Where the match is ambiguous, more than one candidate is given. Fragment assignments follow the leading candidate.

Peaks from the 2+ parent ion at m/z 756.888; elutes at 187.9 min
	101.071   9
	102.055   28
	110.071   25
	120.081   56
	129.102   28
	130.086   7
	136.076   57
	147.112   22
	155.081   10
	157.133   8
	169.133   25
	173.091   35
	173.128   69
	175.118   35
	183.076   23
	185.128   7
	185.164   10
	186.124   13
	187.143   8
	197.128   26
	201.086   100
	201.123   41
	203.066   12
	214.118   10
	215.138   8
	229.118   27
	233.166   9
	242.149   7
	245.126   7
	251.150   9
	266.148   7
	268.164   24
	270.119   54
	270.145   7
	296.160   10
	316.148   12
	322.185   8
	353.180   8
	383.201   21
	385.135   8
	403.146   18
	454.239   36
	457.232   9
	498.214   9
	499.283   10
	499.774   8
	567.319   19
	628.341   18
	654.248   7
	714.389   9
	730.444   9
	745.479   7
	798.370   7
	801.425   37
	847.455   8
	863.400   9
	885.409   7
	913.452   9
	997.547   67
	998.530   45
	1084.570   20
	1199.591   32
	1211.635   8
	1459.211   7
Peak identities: y_2 = 270.119, y_3 = 383.201, y_4 = 454.239, y_5 = 567.319, y_6 = 714.389, y_7 = 801.425, y_9 = 997.547, y_9 2+ = 499.283, y_10 = 1084.570, y_11 = 1199.591, b_2 = 201.086, b_2-H2O = 183.076, b_3-H2O = 296.160, b_5-H2O = 498.214, a_1 = 102.055, a_2 = 173.091, int(AI-CO) = 157.133, int(PV-CO) = 169.133, int(AI) = 185.128, int(PV) = 197.128, int(ID-CO) = 201.123, int(DS) = 203.066, int(ID) = 229.118, int(LH) = 251.150, int(IDS) = 316.148, int(ALH) = 322.185, imm(H) = 110.071, imm(F) = 120.081
Sequence: EAIDSPVSFLALHN (prob. 0.99)
Modifications: none
Monoisotopic mass: 1511.7620 Da
Intensity explained: 59%
Cleavages seen: 10 of 13
Measured neutral mass: 1511.761 Da

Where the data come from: Taxon: Homo sapiens. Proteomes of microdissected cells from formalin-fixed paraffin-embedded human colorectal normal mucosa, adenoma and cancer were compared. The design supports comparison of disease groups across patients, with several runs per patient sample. Recorded for this sample: material: colorectal tissue, microdissected cells (FFPE); clinical group: normal mucosa. Ion dissociation was performed by HCD.